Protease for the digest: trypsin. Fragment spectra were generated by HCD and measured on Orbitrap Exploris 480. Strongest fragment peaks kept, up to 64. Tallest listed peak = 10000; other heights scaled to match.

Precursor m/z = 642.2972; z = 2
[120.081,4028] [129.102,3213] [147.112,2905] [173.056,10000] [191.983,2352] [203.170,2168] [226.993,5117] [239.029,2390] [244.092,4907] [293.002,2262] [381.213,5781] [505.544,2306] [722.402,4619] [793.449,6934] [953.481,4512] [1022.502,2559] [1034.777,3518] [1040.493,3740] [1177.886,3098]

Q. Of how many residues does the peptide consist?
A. Length: 12 residues.

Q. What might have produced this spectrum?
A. DGASC(cam)AELVSFK
Confidence in the match: 90%
Alternatives: none found

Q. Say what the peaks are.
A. {"120.081": "imm F", "129.102": "y1-H2O+", "147.112": "y1+", "173.056": "b2+", "244.092": "b3+", "381.213": "y3+", "722.402": "y6+", "793.449": "y7+", "953.481": "y8+", "1022.502": "y9-H2O+", "1040.493": "y9+"}

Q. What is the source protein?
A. PCI domain-containing protein 2 (PCID2, Q5JVF3), residues 21 to 32.